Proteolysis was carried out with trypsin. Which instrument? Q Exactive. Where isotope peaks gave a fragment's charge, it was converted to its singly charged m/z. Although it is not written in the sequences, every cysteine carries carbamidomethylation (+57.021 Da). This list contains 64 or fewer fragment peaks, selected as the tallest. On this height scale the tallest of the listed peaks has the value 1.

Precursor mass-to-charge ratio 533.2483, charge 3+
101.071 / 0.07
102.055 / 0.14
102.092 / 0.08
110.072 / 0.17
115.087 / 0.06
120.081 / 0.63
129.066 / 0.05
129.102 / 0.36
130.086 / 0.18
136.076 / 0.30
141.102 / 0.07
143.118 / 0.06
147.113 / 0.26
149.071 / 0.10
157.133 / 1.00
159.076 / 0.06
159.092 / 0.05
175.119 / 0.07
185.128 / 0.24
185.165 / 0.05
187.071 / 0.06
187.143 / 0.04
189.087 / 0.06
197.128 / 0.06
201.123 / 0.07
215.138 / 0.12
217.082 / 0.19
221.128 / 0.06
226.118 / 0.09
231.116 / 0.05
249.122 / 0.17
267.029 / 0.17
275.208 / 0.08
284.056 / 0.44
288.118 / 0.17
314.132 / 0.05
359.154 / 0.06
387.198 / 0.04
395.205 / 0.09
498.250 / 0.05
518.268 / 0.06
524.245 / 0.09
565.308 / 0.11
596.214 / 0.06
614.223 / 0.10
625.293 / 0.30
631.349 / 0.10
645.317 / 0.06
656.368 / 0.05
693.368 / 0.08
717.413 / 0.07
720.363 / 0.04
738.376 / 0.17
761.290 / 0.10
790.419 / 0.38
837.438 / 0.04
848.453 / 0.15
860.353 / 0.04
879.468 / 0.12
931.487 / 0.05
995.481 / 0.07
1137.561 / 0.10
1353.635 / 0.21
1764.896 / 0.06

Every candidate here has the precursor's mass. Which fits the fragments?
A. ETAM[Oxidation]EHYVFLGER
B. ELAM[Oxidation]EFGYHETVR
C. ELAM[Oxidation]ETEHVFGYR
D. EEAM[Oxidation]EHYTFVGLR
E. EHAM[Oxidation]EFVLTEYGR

E = EHAM[Oxidation]EFVLTEYGR. The matched b and y ions number 1 for A, 1 for B, 2 for C, 1 for D and 9 for E.

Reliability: high, 99%
Peak identities:
120.081  Imm-F
136.076  Imm-Y
625.293  y5
738.376  y6
110.072  Imm-H
102.055  a1
614.223  b5
761.290  b6
524.245  y4
395.205  y3
175.119  y1
596.214  b5-H2O
837.438  y7
860.353  b7
720.363  y6-H2O